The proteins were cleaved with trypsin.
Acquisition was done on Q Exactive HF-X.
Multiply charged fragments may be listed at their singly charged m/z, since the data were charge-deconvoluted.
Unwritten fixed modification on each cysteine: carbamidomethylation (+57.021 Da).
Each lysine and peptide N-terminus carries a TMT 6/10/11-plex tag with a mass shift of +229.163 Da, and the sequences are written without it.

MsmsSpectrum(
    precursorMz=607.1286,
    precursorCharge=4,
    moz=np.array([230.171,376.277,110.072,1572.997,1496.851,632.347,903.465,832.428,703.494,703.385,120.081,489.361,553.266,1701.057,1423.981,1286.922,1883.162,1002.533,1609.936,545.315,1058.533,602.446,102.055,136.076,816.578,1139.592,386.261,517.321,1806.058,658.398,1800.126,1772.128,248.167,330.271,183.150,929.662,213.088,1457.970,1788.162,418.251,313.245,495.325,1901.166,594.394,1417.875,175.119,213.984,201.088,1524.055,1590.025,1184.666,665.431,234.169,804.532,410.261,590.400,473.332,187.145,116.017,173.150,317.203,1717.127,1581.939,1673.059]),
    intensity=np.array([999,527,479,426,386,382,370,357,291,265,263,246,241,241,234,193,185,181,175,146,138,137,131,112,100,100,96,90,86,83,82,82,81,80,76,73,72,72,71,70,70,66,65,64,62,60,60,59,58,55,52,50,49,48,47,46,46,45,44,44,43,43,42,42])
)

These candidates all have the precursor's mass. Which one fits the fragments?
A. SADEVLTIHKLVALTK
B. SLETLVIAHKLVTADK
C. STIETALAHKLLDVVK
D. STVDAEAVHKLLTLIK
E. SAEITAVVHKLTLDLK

D
b and y ions that find a matching peak: 3 for A, 2 for B, 3 for C, 19 for D and 3 for E.

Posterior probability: 99%
Fragment assignments:
102.055 → immonium E
110.072 → immonium H
201.088 → AE internal
230.171 → cleaved tag
317.203 → b1+
376.277 → y1+
418.251 → b2+
489.361 → y2+
495.325 → HK internal
517.321 → b3+
594.394 → VHK internal
602.446 → y3+
632.347 → b4+
665.431 → AVHK internal
703.385 → b5+
703.494 → y4+
816.578 → y5+
832.428 → b6+
903.465 → b7+
929.662 → y6+
1002.533 → b8+
1139.592 → b9+
1286.922 → y7+
1423.981 → y8+
1496.851 → b10+
1581.939 → a11+
1609.936 → b11+
1806.058 → b13-H2O+